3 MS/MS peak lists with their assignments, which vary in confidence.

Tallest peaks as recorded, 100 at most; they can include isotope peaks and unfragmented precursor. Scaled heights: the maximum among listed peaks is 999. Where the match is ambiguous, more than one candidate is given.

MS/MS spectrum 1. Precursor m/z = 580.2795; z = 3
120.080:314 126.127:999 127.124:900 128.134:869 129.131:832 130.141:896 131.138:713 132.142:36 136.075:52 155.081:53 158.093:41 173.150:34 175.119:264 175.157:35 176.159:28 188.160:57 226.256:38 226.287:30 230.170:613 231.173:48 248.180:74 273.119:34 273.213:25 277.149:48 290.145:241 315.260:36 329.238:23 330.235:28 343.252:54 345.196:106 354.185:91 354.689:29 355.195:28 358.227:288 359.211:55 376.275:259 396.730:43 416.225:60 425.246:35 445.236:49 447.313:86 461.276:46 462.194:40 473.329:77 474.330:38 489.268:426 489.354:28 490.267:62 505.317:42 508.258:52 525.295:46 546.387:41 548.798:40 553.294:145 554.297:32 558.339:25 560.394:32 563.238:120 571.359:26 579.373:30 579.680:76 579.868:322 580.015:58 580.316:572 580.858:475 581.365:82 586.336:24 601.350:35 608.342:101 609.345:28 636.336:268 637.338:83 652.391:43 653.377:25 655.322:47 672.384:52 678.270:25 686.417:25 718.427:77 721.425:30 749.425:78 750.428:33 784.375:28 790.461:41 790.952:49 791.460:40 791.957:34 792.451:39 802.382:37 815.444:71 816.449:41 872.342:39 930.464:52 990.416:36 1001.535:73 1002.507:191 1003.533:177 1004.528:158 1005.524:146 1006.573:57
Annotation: nothing assigned
Hits: no confident match
Measured neutral mass: 1737.817 Da

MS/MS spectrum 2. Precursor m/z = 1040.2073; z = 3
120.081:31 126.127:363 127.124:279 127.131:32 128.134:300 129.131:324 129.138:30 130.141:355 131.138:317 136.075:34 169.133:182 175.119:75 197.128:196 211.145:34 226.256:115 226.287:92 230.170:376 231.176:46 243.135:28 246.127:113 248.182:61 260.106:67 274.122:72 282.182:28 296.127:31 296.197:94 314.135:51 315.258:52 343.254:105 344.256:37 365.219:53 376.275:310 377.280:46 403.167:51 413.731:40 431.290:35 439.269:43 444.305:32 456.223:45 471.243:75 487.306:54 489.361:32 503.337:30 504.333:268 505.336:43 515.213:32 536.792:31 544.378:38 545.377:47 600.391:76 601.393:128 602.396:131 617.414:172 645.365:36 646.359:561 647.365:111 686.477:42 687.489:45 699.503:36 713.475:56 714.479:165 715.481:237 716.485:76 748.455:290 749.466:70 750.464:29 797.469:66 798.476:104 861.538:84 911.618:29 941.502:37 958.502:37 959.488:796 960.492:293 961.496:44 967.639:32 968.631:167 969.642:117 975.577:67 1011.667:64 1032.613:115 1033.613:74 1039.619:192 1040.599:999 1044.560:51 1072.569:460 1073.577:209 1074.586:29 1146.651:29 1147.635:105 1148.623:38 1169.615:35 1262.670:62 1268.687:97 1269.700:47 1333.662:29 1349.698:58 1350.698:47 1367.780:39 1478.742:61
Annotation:
mz,ion
376.275,y_1 +K(+229.16)
504.333,y_2 +Q
617.414,y_3 +I
748.455,y_4 +M
861.538,y_5 +I
975.577,y_6 +N
1032.613,y_7 +G
1147.635,y_8 +N(+0.98)
1262.670,y_9 +D
1349.698,y_10 +S
1478.742,y_11 +E
343.254,b_1 +(+229.16)-L
444.305,b_2 +T
646.359,b_4 +SD
959.488,b_7 +PTD
1072.569,b_8 +I
1169.615,b_9 +P
1268.687,b_10 +V
1367.780,b_11 +V
487.306,y_2-NH3
600.391,y_3-NH3
315.258,a_1
503.337,a_3
169.133,internal PV-CO
197.128,internal PV
211.145,internal IP
243.135,internal LE
246.127,internal C(+57.02)L-CO
260.106,internal VC(+57.02)
274.122,internal C(+57.02)L
296.197,internal PVV
314.135,internal DPT
403.167,internal C(+57.02)LE
230.170,tag ion
126.127,reporter ion
127.124,reporter ion
127.131,reporter ion
128.134,reporter ion
129.131,reporter ion
129.138,reporter ion
130.141,reporter ion
131.138,reporter ion
231.176,tag ion isotope
344.256,b_1 isotope
377.280,y_1 isotope
505.336,y_2 isotope
647.365,b_4 isotope
960.492,b_7 isotope
961.496,b_7 2nd isotope
1033.613,y_7 isotope
1073.577,b_8 isotope
1074.586,b_8 2nd isotope
1269.700,b_10 isotope
1350.698,y_10 isotope
Hits:
* (+229.16)-LTSDPTDIPVVC(+57.02)LESDN(+0.98)GNIMIQK(+229.16) - 98%
PTMs: a TMT 6/10/11-plex tag on the N-terminus, carbamidomethylation on C12, deamidation on N17 and a TMT 6/10/11-plex tag on K24
Elemental formula: C128[13C]8H226N30[15N]2O46S2
Matched intensity: 67%
Protein's organism: Homo sapiens
Measured neutral mass: 3117.600 Da

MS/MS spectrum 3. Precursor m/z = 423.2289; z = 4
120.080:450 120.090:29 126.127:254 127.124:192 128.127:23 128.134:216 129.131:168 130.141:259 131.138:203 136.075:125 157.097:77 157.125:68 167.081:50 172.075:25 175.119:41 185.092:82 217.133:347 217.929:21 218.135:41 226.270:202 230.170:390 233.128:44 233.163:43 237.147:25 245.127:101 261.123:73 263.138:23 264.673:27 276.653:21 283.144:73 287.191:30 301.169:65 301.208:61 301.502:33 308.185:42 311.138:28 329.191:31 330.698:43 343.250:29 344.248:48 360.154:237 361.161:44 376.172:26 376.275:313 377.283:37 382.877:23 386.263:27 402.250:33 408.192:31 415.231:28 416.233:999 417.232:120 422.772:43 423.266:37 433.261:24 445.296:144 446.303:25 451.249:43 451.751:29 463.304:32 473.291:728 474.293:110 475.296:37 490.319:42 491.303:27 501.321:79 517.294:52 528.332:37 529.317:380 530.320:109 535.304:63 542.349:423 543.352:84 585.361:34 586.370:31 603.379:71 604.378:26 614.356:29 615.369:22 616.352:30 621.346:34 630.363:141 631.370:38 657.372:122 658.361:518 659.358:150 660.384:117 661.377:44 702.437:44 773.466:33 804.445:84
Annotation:
mz,ion
376.275,y_1 +K(+229.16)
445.296,y_2 +S(-18.01)
542.349,y_3 +P
657.372,y_4 +D
329.191,y_4 2+
804.445,y_5 +F
451.249,y_6 2+ +P
301.208,b_1 +(+229.16)-A
416.233,b_2 +D
529.317,b_3 +I
658.361,b_4 +E
501.321,a_3
630.363,a_4
167.081,internal PS(-18.01)
217.133,internal PF-CO
245.127,internal PF
360.154,internal PFD
120.080,imm F
230.170,tag ion
126.127,reporter ion
127.124,reporter ion
128.127,reporter ion
128.134,reporter ion
129.131,reporter ion
130.141,reporter ion
131.138,reporter ion
218.135,internal PF-CO isotope
361.161,internal PFD isotope
446.303,y_2 isotope
451.751,y_6 2+ isotope
530.320,b_3 isotope
543.352,y_3 isotope
631.370,a_4 isotope
Hits:
* (+229.16)-ADIEMPFDPS(-18.01)K(+229.16) - 90%
PTMs: a TMT 6/10/11-plex tag on the N-terminus, dehydration on S10 and a TMT 6/10/11-plex tag on K11
Elemental formula: C71[13C]8H122N14[15N]2O22S
Matched intensity: 65%
Protein's organism: Homo sapiens
Measured neutral mass: 1688.886 Da

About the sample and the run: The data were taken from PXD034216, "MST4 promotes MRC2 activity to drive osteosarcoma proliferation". The sample comes from Homo sapiens. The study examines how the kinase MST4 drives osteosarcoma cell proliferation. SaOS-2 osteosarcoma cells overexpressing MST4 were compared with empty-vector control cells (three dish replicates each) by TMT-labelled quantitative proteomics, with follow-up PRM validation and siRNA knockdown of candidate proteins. Sample details: strain: SaOS-2; material: osteosarcoma cells; tmt mix: MST4 overexpression and empty vector control, three replicates each. Cleaved with trypsin. Recorded with HCD fragmentation (instrument: Orbitrap Fusion).